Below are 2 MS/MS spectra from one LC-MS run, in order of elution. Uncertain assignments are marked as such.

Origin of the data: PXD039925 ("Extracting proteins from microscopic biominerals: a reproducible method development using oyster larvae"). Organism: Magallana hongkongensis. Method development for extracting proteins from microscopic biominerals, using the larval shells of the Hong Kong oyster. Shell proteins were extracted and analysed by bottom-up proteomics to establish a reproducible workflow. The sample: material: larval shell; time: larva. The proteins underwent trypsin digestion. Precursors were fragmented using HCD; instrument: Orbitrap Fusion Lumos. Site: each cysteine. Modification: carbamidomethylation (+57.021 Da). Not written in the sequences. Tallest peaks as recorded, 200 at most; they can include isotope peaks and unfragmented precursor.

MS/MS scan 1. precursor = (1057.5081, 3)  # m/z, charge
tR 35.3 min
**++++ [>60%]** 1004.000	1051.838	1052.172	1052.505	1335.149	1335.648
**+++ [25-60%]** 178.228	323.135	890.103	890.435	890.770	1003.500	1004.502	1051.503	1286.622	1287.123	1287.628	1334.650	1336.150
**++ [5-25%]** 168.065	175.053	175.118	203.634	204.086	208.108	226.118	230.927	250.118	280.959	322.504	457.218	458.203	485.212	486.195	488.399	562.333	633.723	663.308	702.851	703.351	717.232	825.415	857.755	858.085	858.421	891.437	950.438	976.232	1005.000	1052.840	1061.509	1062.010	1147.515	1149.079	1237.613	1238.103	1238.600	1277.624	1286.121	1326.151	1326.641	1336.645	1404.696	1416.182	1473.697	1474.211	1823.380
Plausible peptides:
  QPNYPPPQQN(+0.98)SRPNFPPPQNNPTQQQR (prob. 80%)
Identified fragments: 175.118: y1, 1404.696: y12, 702.851: y12++, 1003.500: y17++, 1286.121: y22++, 1334.650: y23++, 1416.182: y24++, 226.118: b2, 208.108: b2-H2O, 323.135: b3-NH3, 485.212: b4-H2O, 486.195: b4-NH3, 1147.515: b10-H2O, 1051.503: precursor-H2O+++, 1051.838: precursor-NH3+++, 663.308: internal PPPQQN(+0.98), 703.351: y12++ isotope, 1004.000: y17++ isotope, 1004.502: y17++ 2nd isotope, 1005.000: y17++ 3rd isotope, 1052.172: precursor-NH3+++ isotope, 1052.505: precursor-NH3+++ 2nd isotope, 1052.840: precursor-NH3+++ 3rd isotope, 1286.622: y22++ isotope, 1287.123: y22++ 2nd isotope, 1287.628: y22++ 3rd isotope, 1335.149: y23++ isotope, 1335.648: y23++ 2nd isotope, 1336.150: y23++ 3rd isotope

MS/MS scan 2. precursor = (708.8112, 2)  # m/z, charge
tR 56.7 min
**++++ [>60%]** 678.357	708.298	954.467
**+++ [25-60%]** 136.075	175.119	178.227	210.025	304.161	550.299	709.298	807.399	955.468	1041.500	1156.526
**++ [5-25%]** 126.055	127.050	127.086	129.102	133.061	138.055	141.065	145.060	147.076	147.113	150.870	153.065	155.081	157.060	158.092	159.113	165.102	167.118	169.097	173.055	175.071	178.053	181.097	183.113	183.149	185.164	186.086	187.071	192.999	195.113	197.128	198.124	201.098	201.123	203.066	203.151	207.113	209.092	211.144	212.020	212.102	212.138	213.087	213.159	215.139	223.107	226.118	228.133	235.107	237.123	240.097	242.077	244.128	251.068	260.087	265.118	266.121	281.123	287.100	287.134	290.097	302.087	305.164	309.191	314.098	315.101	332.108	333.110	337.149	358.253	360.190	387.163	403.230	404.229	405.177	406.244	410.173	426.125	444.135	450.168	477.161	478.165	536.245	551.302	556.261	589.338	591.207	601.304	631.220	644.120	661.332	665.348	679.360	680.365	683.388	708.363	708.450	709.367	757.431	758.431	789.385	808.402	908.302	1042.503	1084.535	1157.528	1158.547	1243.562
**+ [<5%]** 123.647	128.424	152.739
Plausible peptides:
  GDSN(+0.98)SFEQFVER as its M+1 isotope (prob. 90%)
Identified fragments: 175.119: y1, 304.161: y2, 403.230: y3, 550.299: y4, 678.357: y5, 807.399: y6, 954.467: y7, 1041.500: y8, 1156.526: y9, 1243.562: y10, 173.055: b2, 260.087: b3, 158.092: y1-NH3, 287.134: y2-NH3, 661.332: y5-NH3, 789.385: y6-H2O, 242.077: b3-H2O, 444.135: b5-H2O, 591.207: b6-H2O, 145.060: a2, 290.097: internal SN(+0.98)S, 387.163: internal FEQ-H2O, 405.177: internal FEQ, 305.164: y2 isotope, 404.229: y3 isotope, 551.302: y4 isotope, 679.360: y5 isotope, 680.365: y5 2nd isotope, 808.402: y6 isotope, 955.468: y7 isotope, 1042.503: y8 isotope, 1157.528: y9 isotope